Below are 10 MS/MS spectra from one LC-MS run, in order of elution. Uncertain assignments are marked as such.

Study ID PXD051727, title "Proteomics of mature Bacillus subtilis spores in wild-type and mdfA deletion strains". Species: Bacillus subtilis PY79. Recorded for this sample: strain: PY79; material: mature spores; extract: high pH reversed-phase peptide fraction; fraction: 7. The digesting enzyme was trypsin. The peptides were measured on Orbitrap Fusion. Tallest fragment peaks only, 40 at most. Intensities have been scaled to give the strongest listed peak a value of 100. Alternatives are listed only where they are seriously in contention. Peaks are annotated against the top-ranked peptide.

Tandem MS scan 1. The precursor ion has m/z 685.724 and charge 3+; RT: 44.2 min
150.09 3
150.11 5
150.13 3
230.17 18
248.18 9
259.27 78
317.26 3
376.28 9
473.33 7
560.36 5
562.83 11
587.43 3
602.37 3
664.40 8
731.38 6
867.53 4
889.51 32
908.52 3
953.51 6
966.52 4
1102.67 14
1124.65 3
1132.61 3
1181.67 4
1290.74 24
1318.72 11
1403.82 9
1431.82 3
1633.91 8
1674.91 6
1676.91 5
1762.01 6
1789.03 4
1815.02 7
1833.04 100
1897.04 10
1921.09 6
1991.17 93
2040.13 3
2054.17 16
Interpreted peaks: 230.17 [intact tag], 376.28 [y1], 560.36 [y3-CH4SO], 562.83 [b6²⁺], 587.43 [b1], 664.40 [p-CH4SO³⁺], 867.53 [y6-CH4SO], 1124.65 [b6], 1181.67 [b7], 1290.74 [a8], 1318.72 [b8], 1403.82 [a9], 1431.82 [b9]
Interpretation: [+229.1629]-K[+229.1629]GPFVDGHLM[+15.9949]TK[+229.1629] plus a sodium ion in place of a proton (+21.982 Da), site not determined (weak)

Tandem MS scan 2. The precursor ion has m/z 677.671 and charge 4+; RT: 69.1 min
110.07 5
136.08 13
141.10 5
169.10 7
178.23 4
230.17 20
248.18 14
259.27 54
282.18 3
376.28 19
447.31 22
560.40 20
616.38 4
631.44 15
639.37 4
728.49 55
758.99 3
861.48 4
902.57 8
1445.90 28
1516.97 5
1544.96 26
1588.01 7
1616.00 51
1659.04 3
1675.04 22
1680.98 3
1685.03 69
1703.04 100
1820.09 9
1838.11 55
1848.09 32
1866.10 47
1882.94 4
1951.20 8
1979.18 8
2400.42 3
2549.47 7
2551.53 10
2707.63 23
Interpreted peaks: 136.08 [immonium Y], 141.10 [int PA-CO], 169.10 [int PA], 230.17 [intact tag], 282.18 [int IPA], 376.28 [y1], 447.31 [y2], 560.40 [y3], 631.44 [y4], 728.49 [y5], 902.57 [b4], 1445.90 [b7], 1516.97 [a8], 1544.96 [b8], 1588.01 [a9], 1616.00 [b9], 1675.04 [a10], 1685.03 [b10-H2O], 1703.04 [b10], 1838.11 [a11], 1848.09 [b11-H2O], 1866.10 [b11], 1951.20 [a12], 1979.18 [b12]
Interpretation: [+229.1629]-K[+229.1629]VTDK[+229.1629]GEVASYIPALAK[+229.1629] via the M+1 peak (very strong)
Residues the ladder does not order: K1-D4, K5-E7

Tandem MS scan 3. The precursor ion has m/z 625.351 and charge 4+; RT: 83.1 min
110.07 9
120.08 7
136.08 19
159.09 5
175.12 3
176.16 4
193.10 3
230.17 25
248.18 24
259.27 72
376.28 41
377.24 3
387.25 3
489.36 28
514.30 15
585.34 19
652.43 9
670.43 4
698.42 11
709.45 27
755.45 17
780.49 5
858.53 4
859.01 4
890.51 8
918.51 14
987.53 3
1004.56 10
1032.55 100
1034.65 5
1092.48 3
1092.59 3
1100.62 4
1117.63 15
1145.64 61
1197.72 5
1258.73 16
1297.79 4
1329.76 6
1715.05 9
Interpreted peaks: 110.07 [immonium H], 120.08 [immonium F], 136.08 [immonium Y], 230.17 [intact tag], 376.28 [y1], 377.24 [b1], 489.36 [y2], 514.30 [b2], 585.34 [b3], 652.43 [y3], 670.43 [a4], 698.42 [b4], 709.45 [y4], 755.45 [b5], 780.49 [y5], 890.51 [a6], 918.51 [b6], 1004.56 [a7], 1032.55 [b7], 1145.64 [b8], 1258.73 [b9], 1329.76 [b10]
Interpretation: [+229.1629]-FHAIGYNILATEGTAGYLK[+229.1629] via the M+1 peak (very strong)
Residues the ladder does not order: T11-T14

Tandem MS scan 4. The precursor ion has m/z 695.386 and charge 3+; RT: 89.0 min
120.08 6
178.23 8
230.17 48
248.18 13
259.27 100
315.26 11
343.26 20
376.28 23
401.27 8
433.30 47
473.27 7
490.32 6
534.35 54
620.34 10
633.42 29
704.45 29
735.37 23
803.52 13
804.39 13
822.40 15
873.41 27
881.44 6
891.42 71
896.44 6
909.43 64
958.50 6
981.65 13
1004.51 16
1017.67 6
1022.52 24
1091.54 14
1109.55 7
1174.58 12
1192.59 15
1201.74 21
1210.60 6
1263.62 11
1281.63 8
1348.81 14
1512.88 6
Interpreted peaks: 120.08 [immonium F], 230.17 [intact tag], 376.28 [y1], 433.30 [y2], 473.27 [b2], 534.35 [y3], 620.34 [b3], 633.42 [y4], 704.45 [y5], 735.37 [b4], 803.52 [y6], 804.39 [b5-H2O], 822.40 [b5], 881.44 [a6], 891.42 [b6-H2O], 909.43 [b6], 1004.51 [b7-H2O], 1022.52 [b7], 1091.54 [b8-H2O], 1109.55 [b8], 1192.59 [b9-H2O], 1210.60 [b9], 1263.62 [b10-H2O], 1281.63 [b10]
Interpretation: [+229.1629]-GWFN[+0.9840]SSLSTAVAVTGK[+229.1629] (very strong)
Residues the ladder does not order: G1-W2

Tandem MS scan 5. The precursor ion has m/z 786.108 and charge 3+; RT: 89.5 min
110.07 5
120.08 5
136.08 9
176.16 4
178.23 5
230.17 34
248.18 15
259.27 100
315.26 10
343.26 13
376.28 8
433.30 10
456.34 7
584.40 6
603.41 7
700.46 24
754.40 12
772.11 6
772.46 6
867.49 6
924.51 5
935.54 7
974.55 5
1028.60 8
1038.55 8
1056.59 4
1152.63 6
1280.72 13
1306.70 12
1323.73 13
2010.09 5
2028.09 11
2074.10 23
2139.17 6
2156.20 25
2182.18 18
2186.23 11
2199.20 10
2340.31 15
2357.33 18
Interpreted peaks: 120.08 [immonium F], 136.08 [immonium Y], 230.17 [intact tag], 376.28 [y1], 433.30 [y2], 603.41 [y4], 700.46 [y5], 754.40 [b4], 867.49 [b5], 924.51 [b6], 974.55 [b7-CH4SO], 1038.55 [b7]
Interpretation: [+229.1629]-M[+15.9949]LTYIGNVTVNGFPGIGK[+229.1629] via the M+1 peak (weak) or [+229.1629]-M[+15.9949]LTYIGNVTVN[+0.9840]GFPGIGK[+229.1629] (weak)
Either deamidation, or the instrument picked a heavier isotope.

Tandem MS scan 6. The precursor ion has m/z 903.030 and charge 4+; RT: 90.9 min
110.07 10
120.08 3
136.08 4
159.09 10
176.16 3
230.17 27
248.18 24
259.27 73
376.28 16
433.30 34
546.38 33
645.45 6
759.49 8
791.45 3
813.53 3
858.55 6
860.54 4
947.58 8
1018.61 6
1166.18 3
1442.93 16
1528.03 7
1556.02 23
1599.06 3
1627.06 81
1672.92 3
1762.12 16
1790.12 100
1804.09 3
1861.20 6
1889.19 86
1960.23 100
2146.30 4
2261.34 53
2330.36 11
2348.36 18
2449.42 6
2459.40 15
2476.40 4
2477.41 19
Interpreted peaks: 136.08 [immonium Y], 159.09 [immonium W], 230.17 [intact tag], 376.28 [y1], 433.30 [y2], 546.38 [y3], 645.45 [y4], 759.49 [y5], 858.55 [b4], 860.54 [y6], 947.58 [y7], 1018.61 [y8], 1166.18 [b15-NH3²⁺], 1442.93 [b7], 1528.03 [a8], 1556.02 [b8], 1599.06 [a9], 1627.06 [b9], 1762.12 [a10], 1790.12 [b10], 1861.20 [a11], 1889.19 [b11], 1960.23 [b12], 2146.30 [b13], 2261.34 [b14], 2330.36 [b15-H2O], 2348.36 [b15], 2449.42 [a16], 2459.40 [b16-H2O], 2477.41 [b16]
Interpretation: [+229.1629]-VK[+229.1629]GDK[+229.1629]INLAYVAWDSEIASTNVIGK[+229.1629] via the M+1 peak (very strong)
Residues the ladder does not order: V1-D4, K5-N7

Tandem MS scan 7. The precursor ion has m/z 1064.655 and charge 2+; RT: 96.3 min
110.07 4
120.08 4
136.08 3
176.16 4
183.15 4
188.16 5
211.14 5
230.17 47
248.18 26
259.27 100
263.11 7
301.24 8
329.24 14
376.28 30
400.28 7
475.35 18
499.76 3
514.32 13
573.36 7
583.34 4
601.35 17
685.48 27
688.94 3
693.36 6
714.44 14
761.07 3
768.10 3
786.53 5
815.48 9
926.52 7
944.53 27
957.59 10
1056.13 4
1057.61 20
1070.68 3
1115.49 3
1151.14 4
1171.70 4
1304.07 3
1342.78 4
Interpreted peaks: 183.15 [int PI-CO], 211.14 [int PI], 230.17 [intact tag], 301.24 [a1], 329.24 [b1], 376.28 [y1], 400.28 [b2], 475.35 [y2], 514.32 [b3], 573.36 [a4], 583.34 [b4-H2O], 601.35 [b4], 685.48 [y4], 714.44 [b5], 786.53 [y5], 815.48 [b6], 926.52 [b7-H2O], 944.53 [b7], 957.59 [y7], 1057.61 [b8], 1070.68 [y8]
Interpretation: [+229.1629]-VANSITELIGNTPIVK[+229.1629] via the M+1 peak (strong)
Residues the ladder does not order: G10-N11, P13-I14

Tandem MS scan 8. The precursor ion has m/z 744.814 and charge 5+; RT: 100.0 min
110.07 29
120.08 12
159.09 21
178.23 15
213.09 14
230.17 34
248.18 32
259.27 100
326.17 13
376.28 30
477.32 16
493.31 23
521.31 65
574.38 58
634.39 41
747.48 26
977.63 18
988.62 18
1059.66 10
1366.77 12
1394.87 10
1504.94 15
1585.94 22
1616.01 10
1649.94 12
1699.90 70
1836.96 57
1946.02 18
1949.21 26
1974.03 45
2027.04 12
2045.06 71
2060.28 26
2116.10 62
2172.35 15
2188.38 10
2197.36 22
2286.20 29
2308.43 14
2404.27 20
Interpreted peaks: 110.07 [immonium H], 120.08 [immonium F], 159.09 [immonium W], 230.17 [intact tag], 376.28 [y1], 477.32 [y2], 574.38 [y3], 634.39 [y9-H2O²⁺], 1366.77 [b8], 1699.90 [b11], 1836.96 [b12], 1946.02 [a13], 1974.03 [b13], 2027.04 [b14-H2O], 2045.06 [b14], 2116.10 [b15], 2286.20 [b17]
Interpretation: [+229.1629]-LATYTK[+229.1629]DDAFDHHAAIGFIELWGLPTK[+229.1629] via the M+2 peak (strong)
Residues the ladder does not order: L1-D8, A9-D11, I16-G17, F18-L24

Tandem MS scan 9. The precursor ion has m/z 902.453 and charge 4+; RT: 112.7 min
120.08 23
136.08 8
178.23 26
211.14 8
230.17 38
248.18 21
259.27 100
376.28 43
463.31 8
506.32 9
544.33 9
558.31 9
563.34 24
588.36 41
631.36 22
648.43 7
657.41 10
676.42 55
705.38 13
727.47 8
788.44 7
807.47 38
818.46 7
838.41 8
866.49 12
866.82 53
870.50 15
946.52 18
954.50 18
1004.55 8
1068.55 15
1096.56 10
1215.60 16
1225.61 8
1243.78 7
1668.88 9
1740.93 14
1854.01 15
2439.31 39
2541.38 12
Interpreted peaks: 120.08 [immonium F], 136.08 [immonium Y], 230.17 [intact tag], 376.28 [y1], 506.32 [b2], 563.34 [b3], 588.36 [y3], 648.43 [a4], 676.42 [b4], 788.44 [y5], 807.47 [b5], 954.50 [b6], 1004.55 [b7-CH4SO], 1068.55 [b7], 1096.56 [y8], 1215.60 [b8], 1225.61 [y9]
Interpretation: [+229.1629]-YIGIMM[+15.9949]NFFGVPSFDGIFVEGHNAEPDK[+229.1629] via the M+1 peak (strong)
Residues the ladder does not order: Y1-I2, F9-V19, G21-N23, A24-E25, P26-D27

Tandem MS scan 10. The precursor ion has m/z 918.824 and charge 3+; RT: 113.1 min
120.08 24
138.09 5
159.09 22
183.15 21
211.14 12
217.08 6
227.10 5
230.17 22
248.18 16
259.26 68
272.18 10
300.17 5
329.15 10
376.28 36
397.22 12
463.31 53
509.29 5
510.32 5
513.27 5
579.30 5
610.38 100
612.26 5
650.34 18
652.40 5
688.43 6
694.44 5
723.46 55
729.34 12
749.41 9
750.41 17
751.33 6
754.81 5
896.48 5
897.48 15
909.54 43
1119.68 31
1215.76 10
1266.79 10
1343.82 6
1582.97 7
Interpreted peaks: 120.08 [immonium F], 159.09 [immonium W], 183.15 [int PI-CO], 211.14 [int PI], 217.08 [b2], 230.17 [intact tag], 272.18 [int IW-CO], 300.17 [int IW], 329.15 [int VDGG], 376.28 [y1], 397.22 [int PIW], 463.31 [y2], 610.38 [y3], 723.46 [y4], 729.34 [b8-H2O], 909.54 [y5], 1119.68 [y7]
Interpretation: TDTGTATVVDGGVLSNFPIWLFSK[+229.1629] (strong)
Residues the ladder does not order: T1-D2, T3-F17, P18-I19